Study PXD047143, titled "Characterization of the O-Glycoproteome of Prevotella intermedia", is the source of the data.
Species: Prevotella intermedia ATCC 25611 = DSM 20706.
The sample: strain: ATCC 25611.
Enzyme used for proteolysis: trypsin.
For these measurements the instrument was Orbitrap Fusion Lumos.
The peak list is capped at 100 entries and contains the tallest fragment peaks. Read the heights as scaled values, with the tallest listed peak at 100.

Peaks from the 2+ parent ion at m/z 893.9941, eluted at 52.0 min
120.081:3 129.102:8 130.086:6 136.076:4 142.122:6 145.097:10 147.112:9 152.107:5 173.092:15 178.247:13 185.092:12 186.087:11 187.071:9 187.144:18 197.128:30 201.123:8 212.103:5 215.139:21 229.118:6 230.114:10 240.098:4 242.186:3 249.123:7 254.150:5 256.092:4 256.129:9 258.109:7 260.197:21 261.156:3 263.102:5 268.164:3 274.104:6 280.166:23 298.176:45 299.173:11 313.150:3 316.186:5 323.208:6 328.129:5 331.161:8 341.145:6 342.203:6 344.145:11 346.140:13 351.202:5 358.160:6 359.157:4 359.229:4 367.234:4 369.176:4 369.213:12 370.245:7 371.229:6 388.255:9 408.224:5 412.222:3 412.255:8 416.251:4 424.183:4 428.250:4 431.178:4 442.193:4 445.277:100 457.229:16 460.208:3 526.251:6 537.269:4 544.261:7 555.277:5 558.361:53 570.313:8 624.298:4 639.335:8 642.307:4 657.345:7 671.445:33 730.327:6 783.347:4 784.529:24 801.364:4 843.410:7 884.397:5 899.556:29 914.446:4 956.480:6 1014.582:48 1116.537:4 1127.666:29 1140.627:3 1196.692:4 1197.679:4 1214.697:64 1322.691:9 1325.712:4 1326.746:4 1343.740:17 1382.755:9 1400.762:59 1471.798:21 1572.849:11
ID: LTTAGESLDDLLIGQLK - high
Modified residues: none
Formula: C78H135N19O28
Mass error: +0.7 ppm
Matched intensity: 76%
Bonds covered: 15 of 16
Observed mass: 1785.974 Da
Order not shown by the fragments: L1-T2
Peak annotations: y1-H2O at 129.10, y1-NH3 at 130.09, int. TA-CO at 145.10, y1 at 147.11, int. TA at 173.09, int. GQ at 186.09, int. GE at 187.07, a2 at 187.14, b2-H2O at 197.13, int. SL at 201.12, int. TAG-H2O at 212.10, b2 at 215.14, int. LD at 229.12, int. TAG at 230.11, int. AGE-H2O at 240.10, y2-H2O at 242.19, int. GES-H2O at 256.09, int. AGE at 258.11, y2 at 260.20, int. GES at 274.10, b3-H2O at 298.18, int. IGQ at 299.17, b3 at 316.19, int. TTAG at 331.16, int. DLL at 342.20, int. LDD at 344.15, int. TAGE at 359.16, b4-H2O at 369.21, y3-H2O at 370.25, y3-NH3 at 371.23, y3 at 388.26, int. LIGQ at 412.26, y4-NH3 at 428.25, int. SLDD at 431.18, y4 at 445.28, int. LDDL at 457.23, b6-H2O at 555.28, y5 at 558.36, b7-H2O at 642.31, y6 at 671.45, y7 at 784.53, y8 at 899.56, y9 at 1014.58, b11 at 1116.54, y10 at 1127.67, y11-H2O at 1196.69, y11-NH3 at 1197.68, y11 at 1214.70, y12 at 1343.74, y13-H2O at 1382.76, y13 at 1400.76, y14 at 1471.80, y15 at 1572.85